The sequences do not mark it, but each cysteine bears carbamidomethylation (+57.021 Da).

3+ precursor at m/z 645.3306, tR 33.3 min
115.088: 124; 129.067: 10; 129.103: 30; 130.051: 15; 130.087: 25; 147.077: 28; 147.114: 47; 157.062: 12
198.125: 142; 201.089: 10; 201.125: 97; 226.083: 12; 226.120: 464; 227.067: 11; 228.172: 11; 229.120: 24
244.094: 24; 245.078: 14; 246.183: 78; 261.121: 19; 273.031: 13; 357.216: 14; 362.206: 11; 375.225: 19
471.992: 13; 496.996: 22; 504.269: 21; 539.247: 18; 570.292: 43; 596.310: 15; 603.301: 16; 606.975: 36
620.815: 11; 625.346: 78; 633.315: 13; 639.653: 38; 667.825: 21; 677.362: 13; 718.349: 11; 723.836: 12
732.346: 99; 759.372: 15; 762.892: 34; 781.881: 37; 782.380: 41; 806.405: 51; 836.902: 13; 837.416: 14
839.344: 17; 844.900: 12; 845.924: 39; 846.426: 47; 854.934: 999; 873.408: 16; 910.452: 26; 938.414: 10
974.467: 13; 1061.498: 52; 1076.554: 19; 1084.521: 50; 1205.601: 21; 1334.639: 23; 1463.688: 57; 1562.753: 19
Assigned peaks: 147.114 is y1 +K | 246.183 is y2 +V | 375.225 is y3 +E | 504.269 is y4 +E | 633.315 is y5 +E | 1084.521 is y9 | 620.815 is y10^2+ +R | 677.362 is y11^2+ +L | 762.892 is y13^2+ +GN | 806.405 is y14^2+ +S | 854.934 is y15^2+ +P | 570.292 is y15^3+ | 226.120 is b2 +PQ | 844.900 is b15^2+ | 129.103 is y1-18 | 130.087 is y1-17 | 228.172 is y2-18 | 357.216 is y3-18 | 845.924 is y15-18^2+ | 846.426 is y15-17^2+ | 910.452 is y16-17^2+ | 198.125 is a2 | 639.653 is parent-17^3+ | 201.125 is int EV-28 | 229.120 is int EV | 625.346 is int PSGNLR
Proposed sequence: PQPSGNLRPPQEEEEVK
Reliability: very high, 99%
Next best: none
Chemical formula: C82H132N24O30
Error: +8.2 ppm
Intensity explained: 72%
Cleavages seen: 11 of 16
Protein match: Interleukin-20 receptor subunit alpha (IL20RA, Q9UHF4)
Taxon: Homo sapiens
Order not shown by the fragments: P1-Q2, G5-N6, P9-E12

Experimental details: Sampled organism(s): Homo sapiens. Fragmentation technique: HCD.